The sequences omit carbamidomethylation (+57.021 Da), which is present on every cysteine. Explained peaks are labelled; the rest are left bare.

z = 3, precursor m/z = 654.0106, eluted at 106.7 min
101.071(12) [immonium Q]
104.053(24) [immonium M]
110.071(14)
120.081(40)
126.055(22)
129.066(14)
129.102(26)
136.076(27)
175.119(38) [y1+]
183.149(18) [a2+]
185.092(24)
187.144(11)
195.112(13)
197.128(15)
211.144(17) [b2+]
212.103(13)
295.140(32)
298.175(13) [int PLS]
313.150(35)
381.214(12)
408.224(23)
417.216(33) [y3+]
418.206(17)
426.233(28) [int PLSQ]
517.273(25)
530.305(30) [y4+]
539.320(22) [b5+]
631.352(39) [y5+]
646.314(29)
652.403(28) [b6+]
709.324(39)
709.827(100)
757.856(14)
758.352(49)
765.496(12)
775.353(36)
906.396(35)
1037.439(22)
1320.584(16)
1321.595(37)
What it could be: {"IPLSQLLTSDNM(+15.99)TINQR": 0.99}
Modifications: oxidation on M12; Theoretical neutral mass: 1959.0095 Da; Mass error: +0.2 ppm; Backbone bonds with an ion: 7 of 16; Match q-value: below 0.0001; Protein match: Extended synaptotagmin-2 (Esyt2, Q3TZZ7); Precursor neutral mass: 1959.010 Da
Further peaks fit a co-eluting peptide: GATTLPPPSVMMEEVNER, charge 3, m/z 653.32; its peaks: 129.066 b2+, 418.206 y3+, 517.273 y4+, 646.314 y5+, 775.353 y6+, 906.396 y7+, 1037.439 y8+, 1320.584 y11+

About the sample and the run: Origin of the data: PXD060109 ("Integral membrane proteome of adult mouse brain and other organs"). The analysed material came from Mus musculus. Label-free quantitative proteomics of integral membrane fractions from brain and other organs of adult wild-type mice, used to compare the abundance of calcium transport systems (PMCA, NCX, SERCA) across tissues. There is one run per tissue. Experimental condition: genotype: wild type; material: lung; extract: integral membrane fraction (carbonate-extracted); time: adult. Digestion protease: trypsin.